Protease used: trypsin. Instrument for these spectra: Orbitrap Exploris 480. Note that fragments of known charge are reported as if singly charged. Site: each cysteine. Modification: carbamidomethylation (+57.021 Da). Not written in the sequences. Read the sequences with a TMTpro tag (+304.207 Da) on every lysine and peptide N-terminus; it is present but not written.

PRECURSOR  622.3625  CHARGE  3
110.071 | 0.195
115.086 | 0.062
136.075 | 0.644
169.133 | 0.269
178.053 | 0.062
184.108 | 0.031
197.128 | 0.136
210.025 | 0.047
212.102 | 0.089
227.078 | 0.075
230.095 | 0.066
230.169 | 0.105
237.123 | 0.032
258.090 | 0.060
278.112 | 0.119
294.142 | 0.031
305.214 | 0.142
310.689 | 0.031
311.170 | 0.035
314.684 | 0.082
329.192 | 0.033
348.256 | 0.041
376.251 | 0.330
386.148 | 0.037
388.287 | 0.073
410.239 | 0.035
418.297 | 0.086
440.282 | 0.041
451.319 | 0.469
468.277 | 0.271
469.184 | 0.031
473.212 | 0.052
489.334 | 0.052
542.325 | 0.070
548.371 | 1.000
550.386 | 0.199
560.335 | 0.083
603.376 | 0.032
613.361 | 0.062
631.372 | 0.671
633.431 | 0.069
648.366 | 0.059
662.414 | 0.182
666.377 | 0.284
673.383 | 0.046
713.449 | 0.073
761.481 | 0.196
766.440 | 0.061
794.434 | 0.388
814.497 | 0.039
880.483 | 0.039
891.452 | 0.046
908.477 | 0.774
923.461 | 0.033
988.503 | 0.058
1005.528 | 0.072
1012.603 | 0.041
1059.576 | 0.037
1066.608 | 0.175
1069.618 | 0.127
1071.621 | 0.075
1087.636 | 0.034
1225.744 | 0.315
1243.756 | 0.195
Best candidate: APSAYNPVVNPK
Certainty: very strong
PTMs: only the fixed ones
Calculated mass: 1864.0704 Da
Share of listed intensity explained: 65%
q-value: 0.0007
Precursor neutral mass: 1864.066 Da
Order not fixed by the main ion series: P2-S3
Labelled peaks: 548.371 [y2] | 908.477 [b6] | 631.372 [b4] | 136.075 [imm Y] | 451.319 [y1] | 794.434 [b5] | 376.251 [b1] | 169.133 [internal PV-CO] | 761.481 [y4] | 662.414 [y3] | 305.214 [intact tag] | 197.128 [internal PV] | 278.112 [internal YN] | 212.102 [internal NP] | 560.335 [b3] | 1005.528 [b7] | 542.325 [b3-H2O] | 613.361 [b4-H2O] | 766.440 [a5] | 988.503 [b7-NH3] | 891.452 [b6-NH3] | 348.256 [a1] | 880.483 [a6] | 410.239 [internal NPVV] | 311.170 [internal NPV] | 603.376 [a4] | 184.108 [internal NP-CO]